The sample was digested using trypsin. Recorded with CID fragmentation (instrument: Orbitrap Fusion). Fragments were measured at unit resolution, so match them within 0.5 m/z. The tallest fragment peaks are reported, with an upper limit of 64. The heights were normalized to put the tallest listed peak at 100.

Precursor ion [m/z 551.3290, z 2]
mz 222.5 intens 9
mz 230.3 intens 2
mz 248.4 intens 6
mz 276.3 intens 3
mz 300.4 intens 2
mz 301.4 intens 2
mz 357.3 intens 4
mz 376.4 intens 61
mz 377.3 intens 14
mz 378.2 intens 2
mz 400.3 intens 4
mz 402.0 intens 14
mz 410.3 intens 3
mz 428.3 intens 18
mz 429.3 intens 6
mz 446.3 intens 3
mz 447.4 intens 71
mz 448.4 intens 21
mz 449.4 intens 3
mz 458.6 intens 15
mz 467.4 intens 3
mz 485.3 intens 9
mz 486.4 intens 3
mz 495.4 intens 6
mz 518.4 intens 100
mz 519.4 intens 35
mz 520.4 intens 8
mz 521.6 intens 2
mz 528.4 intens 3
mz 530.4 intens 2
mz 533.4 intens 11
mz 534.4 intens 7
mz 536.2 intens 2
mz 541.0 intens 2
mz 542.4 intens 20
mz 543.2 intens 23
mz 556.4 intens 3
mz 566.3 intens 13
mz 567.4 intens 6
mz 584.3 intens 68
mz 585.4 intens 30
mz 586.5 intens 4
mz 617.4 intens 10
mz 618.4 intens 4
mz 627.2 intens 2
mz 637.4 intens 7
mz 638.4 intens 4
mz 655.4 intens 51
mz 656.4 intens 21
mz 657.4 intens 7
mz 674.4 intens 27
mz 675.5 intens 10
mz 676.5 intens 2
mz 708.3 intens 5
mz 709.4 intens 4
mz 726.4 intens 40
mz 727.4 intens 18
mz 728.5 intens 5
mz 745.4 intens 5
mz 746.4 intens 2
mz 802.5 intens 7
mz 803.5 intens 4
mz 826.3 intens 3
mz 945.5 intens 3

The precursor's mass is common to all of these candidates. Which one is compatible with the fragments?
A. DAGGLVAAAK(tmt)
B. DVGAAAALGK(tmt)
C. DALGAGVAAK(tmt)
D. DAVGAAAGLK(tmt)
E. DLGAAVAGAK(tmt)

C, i.e. DALGAGVAAK(tmt).

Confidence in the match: 0.99
Annotated peaks: 518.4 y3, 447.4 y2, 584.3 b7, 376.4 y1, 655.4 b8, 726.4 b9, 519.4 y3 iso1, 585.4 b7 iso1, 674.4 y5, 543.2 precursor-NH3++, 656.4 b8 iso1, 448.4 y2 iso1, 542.4 precursor-H2O++, 727.4 b9 iso1, 428.3 b5, 458.6 y8++, 377.3 y1 iso1, 402.0 y7++, 566.3 b7-H2O, 617.4 y4, 675.5 y5 iso1, 485.3 b6, 802.5 y7, 637.4 b8-H2O, 567.4 b7-H2O iso1, 708.3 b9-H2O, 618.4 y4 iso1, 803.5 y7 iso1, 638.4 b8-H2O iso1, 400.3 a5, 357.3 b4, 486.4 b6 iso1, 556.4 a7, 467.4 b6-H2O, 410.3 b5-H2O